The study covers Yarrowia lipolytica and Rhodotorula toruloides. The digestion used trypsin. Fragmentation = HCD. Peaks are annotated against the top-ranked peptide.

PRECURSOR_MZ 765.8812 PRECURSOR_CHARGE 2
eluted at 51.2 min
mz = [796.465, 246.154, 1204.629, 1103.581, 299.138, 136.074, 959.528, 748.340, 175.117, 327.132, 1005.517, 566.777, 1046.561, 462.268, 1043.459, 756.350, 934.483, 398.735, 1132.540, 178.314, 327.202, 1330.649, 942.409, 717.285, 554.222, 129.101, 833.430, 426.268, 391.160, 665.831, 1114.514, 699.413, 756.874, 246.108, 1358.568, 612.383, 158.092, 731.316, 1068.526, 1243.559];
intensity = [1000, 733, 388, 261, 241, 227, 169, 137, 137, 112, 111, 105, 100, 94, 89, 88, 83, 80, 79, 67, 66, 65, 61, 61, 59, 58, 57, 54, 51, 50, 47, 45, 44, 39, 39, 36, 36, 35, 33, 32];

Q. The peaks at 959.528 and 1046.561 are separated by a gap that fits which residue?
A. The residue matching the gap of 87.033 is serine (S), residue mass 87.032.

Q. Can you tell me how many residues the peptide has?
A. Number of residues: 14.

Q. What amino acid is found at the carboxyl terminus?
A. Arginine, symbol R.

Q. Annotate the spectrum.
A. imm(Y) (136.074) | y1-NH3 (158.092) | y1 (175.117) | internal TGS (246.108) | a2 (299.138) | b2 (327.132) | y8++ (398.735) | b5-H2O (554.222) | y6 (612.383) | y7 (699.413) | b6-H2O (717.285) | precursor-H2O++ (756.874) | y8 (796.465) | y9 (959.528) | y10 (1046.561) | y11 (1103.581) | y12 (1204.629) | b12 (1243.559)

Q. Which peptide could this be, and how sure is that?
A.
#1 YYTGSYPSGGPIIR [99%]

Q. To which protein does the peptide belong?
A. Glutathione hydrolase (Rt10032_c10g4179, A0A511KIF2, Rhodotorula toruloides), residues 835 to 848 (other genes whose proteins hold it: 3).

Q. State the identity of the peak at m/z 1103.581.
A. What appears at m/z 1103.581 is y11, namely the last 11 residues (GSYPSGGPIIR), charge 1+.

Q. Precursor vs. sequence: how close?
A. The expected m/z is 765.8830, making the error -2.3 ppm.